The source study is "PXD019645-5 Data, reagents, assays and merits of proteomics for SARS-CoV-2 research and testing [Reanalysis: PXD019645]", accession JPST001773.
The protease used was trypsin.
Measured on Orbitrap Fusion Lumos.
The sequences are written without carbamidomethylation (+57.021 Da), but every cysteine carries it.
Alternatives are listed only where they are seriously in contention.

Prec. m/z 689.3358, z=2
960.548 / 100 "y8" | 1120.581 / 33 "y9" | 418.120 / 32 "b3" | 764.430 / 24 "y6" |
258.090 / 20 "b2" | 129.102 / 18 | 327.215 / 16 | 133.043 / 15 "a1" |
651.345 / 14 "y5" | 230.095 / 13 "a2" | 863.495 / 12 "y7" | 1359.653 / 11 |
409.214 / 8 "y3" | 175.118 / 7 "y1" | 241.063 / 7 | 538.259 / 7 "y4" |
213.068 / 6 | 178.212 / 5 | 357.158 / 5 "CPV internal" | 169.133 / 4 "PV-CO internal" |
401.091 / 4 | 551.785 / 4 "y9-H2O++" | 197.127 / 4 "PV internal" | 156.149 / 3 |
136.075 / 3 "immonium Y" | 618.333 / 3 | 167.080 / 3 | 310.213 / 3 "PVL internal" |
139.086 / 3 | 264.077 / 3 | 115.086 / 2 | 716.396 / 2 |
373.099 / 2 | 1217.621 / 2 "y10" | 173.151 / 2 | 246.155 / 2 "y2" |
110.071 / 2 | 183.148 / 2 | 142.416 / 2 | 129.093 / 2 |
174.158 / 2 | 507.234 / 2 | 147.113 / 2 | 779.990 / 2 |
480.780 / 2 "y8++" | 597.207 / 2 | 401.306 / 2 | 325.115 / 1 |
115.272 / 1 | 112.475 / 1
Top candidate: CPCPVLLEYAR - 0.99
Calculated monoisotopic mass: 1376.6581 Da
Precursor error: -0.7 ppm
Backbone bonds with an ion: 10 of 10
Observed mass: 1376.657 Da
Order not fixed by the main ion series: none